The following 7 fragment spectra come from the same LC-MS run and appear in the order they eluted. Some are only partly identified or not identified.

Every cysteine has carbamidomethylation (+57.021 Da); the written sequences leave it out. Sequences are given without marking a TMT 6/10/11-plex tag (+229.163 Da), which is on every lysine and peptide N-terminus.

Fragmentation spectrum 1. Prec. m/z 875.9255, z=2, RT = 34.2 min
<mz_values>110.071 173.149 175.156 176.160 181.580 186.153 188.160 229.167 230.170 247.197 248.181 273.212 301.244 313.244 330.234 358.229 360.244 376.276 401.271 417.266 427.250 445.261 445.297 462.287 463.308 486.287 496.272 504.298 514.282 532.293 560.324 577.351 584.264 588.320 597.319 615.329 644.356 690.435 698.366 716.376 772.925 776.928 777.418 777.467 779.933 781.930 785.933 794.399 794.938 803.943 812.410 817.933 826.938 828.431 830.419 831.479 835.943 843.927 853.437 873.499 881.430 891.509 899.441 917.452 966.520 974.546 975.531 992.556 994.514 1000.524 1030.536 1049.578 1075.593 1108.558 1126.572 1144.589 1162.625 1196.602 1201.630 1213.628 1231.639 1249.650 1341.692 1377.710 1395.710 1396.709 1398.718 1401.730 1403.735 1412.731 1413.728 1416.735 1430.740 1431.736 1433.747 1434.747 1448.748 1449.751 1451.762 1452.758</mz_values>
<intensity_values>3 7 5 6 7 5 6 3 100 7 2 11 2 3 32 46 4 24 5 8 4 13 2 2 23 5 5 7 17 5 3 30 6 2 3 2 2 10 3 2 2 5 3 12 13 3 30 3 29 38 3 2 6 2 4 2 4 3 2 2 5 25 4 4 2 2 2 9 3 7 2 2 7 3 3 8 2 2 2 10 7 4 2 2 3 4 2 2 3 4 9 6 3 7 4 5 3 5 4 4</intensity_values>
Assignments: 376.276 -> y1, 463.308 -> y2, 577.351 -> y3, 690.435 -> y4, 777.467 -> y5, 891.509 -> y6, 992.556 -> y7, 358.229 -> b1, 445.261 -> b2, 445.297 -> y2-H2O, 560.324 -> y3-NH3, 873.499 -> y6-H2O, 974.546 -> y7-H2O, 975.531 -> y7-NH3, 1075.593 -> y8-CH4SO, 427.250 -> b2-H2O, 514.282 -> b3-H3PO4, 330.234 -> a1, 417.266 -> a2, 584.264 -> a3, 826.938 -> parent-H3PO4 2+, 843.927 -> parent-CH4SO 2+, 230.170 -> intact tag
Call: QSS(ph)M(ox)TNSINSK
Confidence in the match: more likely than not, 75%
Not ruled out: QSSM(ox)T(ph)NSINSK (less likely, 20%)
Too few site-determining ions to place the modification firmly.

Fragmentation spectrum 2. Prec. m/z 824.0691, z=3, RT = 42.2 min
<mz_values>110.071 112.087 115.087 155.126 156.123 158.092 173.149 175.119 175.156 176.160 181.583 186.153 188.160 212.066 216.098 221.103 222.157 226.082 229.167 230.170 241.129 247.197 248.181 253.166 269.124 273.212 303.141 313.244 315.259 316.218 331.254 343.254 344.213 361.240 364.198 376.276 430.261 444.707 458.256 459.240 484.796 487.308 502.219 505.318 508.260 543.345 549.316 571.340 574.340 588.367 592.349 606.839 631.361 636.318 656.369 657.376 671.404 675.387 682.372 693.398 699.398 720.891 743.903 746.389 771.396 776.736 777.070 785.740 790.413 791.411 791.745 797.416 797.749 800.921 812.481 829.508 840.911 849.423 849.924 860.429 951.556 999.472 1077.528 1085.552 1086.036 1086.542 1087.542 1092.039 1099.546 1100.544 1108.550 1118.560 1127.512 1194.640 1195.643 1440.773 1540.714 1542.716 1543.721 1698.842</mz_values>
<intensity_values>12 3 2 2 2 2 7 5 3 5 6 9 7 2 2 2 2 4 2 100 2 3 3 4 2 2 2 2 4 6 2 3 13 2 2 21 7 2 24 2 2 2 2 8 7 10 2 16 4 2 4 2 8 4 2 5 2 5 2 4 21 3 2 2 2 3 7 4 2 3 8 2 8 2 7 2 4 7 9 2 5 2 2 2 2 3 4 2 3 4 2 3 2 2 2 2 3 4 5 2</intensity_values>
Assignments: 376.276 -> y1, 505.318 -> y2, 253.166 -> y2 2+, 592.349 -> y3, 344.213 -> b1, 458.256 -> b2, 571.340 -> b3, 699.398 -> b4, 812.481 -> b5, 484.796 -> b6 2+, 549.316 -> b7 2+, 849.423 -> b12 2+, 487.308 -> y2-H2O, 574.340 -> y3-H2O, 675.387 -> y4-H3PO4, 790.413 -> y5-H3PO4, 682.372 -> b4-NH3, 951.556 -> b6-NH3, 1194.640 -> b8-NH3, 840.911 -> b12-NH3 2+, 316.218 -> a1, 430.261 -> a2, 543.345 -> a3, 671.404 -> a4, 791.411 -> parent-H3PO4 3+, 112.087 -> immonium R-NH3, 230.170 -> intact tag, 791.745 -> parent-H3PO4 3+ isotope, 849.924 -> b12 2+ isotope, 1195.643 -> b8-NH3 isotope
Call: NNIQLRENQENDT(ph)SEK
Confidence in the match: about even, 55%
Not ruled out: NNIQLRENQENDTS(ph)EK (about even, 40%)
Too few site-determining ions to place the modification firmly.

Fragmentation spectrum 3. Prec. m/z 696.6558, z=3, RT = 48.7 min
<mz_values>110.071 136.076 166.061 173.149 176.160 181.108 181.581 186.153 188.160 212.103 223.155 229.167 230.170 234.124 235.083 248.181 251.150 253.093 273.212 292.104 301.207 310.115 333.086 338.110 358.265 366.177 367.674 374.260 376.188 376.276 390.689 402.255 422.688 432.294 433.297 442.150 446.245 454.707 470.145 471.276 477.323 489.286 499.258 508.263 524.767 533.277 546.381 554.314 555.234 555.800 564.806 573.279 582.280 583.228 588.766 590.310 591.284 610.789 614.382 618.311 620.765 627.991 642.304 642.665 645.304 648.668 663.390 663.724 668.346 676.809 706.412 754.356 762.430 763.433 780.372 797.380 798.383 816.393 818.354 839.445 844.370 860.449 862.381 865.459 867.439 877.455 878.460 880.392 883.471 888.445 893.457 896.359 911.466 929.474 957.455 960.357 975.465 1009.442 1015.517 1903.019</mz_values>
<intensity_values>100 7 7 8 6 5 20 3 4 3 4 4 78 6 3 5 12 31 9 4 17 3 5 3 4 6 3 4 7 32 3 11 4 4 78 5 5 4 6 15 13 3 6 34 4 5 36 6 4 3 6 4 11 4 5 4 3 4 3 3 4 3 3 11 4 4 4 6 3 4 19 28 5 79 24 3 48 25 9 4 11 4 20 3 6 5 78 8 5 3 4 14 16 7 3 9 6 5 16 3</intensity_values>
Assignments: 376.276 -> y1, 433.297 -> y2, 546.381 -> y3, 706.412 -> y4, 763.433 -> y5, 878.460 -> y6, 1015.517 -> y7, 508.263 -> y7 2+, 564.806 -> y8 2+, 301.207 -> b1, 402.255 -> b2, 960.357 -> b6, 358.265 -> y1-H2O, 860.449 -> y6-H2O, 499.258 -> y7-H2O 2+, 555.800 -> y8-H2O 2+, 471.276 -> b3-H3PO4, 618.311 -> b4-H3PO4, 862.381 -> b6-H3PO4, 896.359 -> b6-CH4SO, 975.465 -> b7-H3PO4, 1009.442 -> b7-CH4SO, 273.212 -> a1, 374.260 -> a2, 223.155 -> internal IH-CO, 251.150 -> internal IH, 253.093 -> internal HD, 310.115 -> internal HDG, 333.086 -> internal DGC, 366.177 -> internal DIH, 470.145 -> internal HDGC, 110.071 -> immonium H, 230.170 -> intact tag
Call: ATS(ph)M(ox)EDIHDGCIGK
Confidence in the match: almost certain, 98%
Not ruled out: none found
Calculated mass: 2086.9470 Da

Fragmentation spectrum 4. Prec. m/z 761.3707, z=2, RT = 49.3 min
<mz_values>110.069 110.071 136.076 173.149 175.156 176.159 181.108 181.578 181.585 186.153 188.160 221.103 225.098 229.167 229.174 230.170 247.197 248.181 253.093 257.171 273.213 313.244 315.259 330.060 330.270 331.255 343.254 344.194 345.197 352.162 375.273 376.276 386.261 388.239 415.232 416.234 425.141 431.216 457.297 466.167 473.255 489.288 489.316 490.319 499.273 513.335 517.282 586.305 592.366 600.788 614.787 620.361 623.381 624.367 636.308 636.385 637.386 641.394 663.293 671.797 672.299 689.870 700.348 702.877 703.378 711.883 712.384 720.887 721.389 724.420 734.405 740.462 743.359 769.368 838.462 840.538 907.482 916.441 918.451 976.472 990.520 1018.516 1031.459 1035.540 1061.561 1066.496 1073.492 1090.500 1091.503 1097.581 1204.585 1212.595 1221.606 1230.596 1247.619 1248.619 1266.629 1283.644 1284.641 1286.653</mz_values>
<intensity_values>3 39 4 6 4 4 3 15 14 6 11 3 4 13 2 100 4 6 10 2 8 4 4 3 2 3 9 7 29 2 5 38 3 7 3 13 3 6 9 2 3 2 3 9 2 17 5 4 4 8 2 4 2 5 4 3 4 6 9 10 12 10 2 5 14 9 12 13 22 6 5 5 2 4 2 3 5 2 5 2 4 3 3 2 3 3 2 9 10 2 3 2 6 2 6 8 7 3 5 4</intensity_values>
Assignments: 376.276 -> y1, 490.319 -> y2, 637.386 -> y3, 724.420 -> y4, 838.462 -> y5, 345.197 -> b1, 416.234 -> b2, 517.282 -> b3, 620.361 -> y3-NH3, 907.482 -> y6-H3PO4, 499.273 -> b3-H2O, 586.305 -> b4-H3PO4, 700.348 -> b5-H3PO4, 388.239 -> a2, 489.288 -> a3, 712.384 -> parent-H3PO4 2+, 230.170 -> intact tag
Call: DATS(ph)NSFNK
Confidence in the match: almost certain, 99%
Not ruled out: none found
Calculated mass: 1520.7278 Da

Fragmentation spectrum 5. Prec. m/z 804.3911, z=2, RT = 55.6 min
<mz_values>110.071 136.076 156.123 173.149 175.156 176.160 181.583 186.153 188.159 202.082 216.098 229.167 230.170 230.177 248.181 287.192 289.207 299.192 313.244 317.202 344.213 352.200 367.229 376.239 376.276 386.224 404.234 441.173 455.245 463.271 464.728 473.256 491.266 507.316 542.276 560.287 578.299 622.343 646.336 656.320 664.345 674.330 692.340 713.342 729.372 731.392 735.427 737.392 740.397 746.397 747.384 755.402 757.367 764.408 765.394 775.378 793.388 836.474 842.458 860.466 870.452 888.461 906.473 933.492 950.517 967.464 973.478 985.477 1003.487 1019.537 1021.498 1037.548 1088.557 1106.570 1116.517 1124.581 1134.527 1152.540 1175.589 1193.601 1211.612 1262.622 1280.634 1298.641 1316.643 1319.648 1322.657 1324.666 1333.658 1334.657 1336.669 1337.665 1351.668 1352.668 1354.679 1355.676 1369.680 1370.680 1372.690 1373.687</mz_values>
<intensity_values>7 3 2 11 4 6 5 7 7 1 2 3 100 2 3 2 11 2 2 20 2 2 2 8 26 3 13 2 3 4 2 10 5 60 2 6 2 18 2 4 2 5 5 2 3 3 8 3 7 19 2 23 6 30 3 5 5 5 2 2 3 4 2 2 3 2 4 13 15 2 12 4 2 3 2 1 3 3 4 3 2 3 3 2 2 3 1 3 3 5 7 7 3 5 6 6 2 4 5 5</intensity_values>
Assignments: 376.276 -> y1, 507.316 -> y2, 622.343 -> y3, 735.427 -> y4, 836.474 -> y5, 950.517 -> y6, 317.202 -> b1, 404.234 -> b2, 491.266 -> b3, 933.492 -> y6-NH3, 1019.537 -> y7-H3PO4, 1106.570 -> y8-H3PO4, 1193.601 -> y9-H3PO4, 386.224 -> b2-H2O, 473.256 -> b3-H2O, 560.287 -> b4-H3PO4, 674.330 -> b5-H3PO4, 775.378 -> b6-H3PO4, 888.461 -> b7-H3PO4, 1003.487 -> b8-H3PO4, 1134.527 -> b9-H3PO4, 289.207 -> a1, 376.239 -> a2, 463.271 -> a3, 755.402 -> parent-H3PO4 2+, 230.170 -> intact tag
Call: SSSS(ph)NTIDMK
Confidence in the match: more likely than not, 65%
Not ruled out: SSS(ph)SNTIDMK (less likely, 20%)
Too few site-determining ions to place the modification firmly.

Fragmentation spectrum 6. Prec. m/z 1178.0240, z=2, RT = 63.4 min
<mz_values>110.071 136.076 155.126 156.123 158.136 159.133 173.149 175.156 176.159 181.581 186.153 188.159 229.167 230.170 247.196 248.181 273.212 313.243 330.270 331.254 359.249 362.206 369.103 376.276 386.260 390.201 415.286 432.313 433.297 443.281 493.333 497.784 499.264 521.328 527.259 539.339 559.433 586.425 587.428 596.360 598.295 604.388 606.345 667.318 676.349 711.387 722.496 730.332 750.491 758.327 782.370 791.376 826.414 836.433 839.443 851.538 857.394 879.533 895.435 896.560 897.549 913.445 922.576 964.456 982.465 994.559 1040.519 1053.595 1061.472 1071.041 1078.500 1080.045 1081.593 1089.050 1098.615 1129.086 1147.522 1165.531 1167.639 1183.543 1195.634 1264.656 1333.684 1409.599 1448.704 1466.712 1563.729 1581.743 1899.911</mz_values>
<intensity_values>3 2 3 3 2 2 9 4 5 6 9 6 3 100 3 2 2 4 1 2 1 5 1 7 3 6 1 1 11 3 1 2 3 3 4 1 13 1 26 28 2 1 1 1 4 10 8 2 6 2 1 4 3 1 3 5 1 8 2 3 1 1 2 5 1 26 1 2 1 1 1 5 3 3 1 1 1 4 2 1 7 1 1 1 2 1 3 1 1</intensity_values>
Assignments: 433.297 -> y2, 596.360 -> y3, 711.387 -> y4, 826.414 -> y5, 587.428 -> b1, 750.491 -> b2, 879.533 -> b3, 994.559 -> b4, 1081.593 -> b5, 1195.634 -> b6, 415.286 -> y2-H2O, 895.435 -> y6-H3PO4, 1264.656 -> b7-H3PO4, 559.433 -> a1, 722.496 -> a2, 851.538 -> a3, 1053.595 -> a5, 1167.639 -> a6, 136.076 -> immonium Y, 230.170 -> intact tag
Call: KYEDSNS(ph)S(ph)DDYKG
Confidence in the match: highly likely, 95%
Not ruled out: none found
Calculated mass: 2354.0325 Da

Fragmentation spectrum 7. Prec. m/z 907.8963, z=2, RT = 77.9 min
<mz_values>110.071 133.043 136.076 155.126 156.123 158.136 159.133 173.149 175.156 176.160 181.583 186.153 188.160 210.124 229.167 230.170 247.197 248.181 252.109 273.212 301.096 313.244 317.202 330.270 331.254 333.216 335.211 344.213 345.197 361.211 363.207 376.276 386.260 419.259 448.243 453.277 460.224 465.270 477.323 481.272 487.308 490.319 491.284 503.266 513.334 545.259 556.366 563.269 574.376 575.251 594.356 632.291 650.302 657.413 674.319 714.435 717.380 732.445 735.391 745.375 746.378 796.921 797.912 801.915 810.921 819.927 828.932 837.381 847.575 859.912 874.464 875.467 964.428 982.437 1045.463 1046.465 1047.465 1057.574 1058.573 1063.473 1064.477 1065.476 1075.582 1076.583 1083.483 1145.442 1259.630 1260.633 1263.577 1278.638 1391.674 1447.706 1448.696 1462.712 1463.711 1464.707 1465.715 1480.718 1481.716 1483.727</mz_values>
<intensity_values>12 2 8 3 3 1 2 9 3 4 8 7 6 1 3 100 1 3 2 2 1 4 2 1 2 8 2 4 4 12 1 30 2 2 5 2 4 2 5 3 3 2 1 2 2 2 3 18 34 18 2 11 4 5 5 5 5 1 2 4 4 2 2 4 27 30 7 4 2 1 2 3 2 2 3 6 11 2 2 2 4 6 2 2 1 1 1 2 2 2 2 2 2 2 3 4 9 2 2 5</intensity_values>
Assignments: 376.276 -> y1, 477.323 -> y2, 574.376 -> y3, 361.211 -> b1, 448.243 -> b2, 563.269 -> b3, 556.366 -> y3-H2O, 657.413 -> y4-H3PO4, 714.435 -> y5-H3PO4, 874.464 -> y6-H3PO4, 545.259 -> b3-H2O, 632.291 -> b4-H3PO4, 745.375 -> b5-H3PO4, 333.216 -> a1, 133.043 -> immonium C(cam), 230.170 -> intact tag
Call: MSDS(ph)ICGT(ph)PTK
Confidence in the match: almost certain, 99%
Not ruled out: none found
Calculated mass: 1813.7798 Da

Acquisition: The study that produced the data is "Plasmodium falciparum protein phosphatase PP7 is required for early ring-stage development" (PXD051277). The sample was prepared from Plasmodium falciparum 3D7. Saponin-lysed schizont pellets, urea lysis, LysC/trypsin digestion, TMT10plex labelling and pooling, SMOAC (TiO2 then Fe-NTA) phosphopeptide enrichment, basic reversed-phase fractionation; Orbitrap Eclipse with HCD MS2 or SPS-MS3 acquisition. The proteins were cleaved with trypsin. MS2 spectra: HCD, acquired on Orbitrap Eclipse.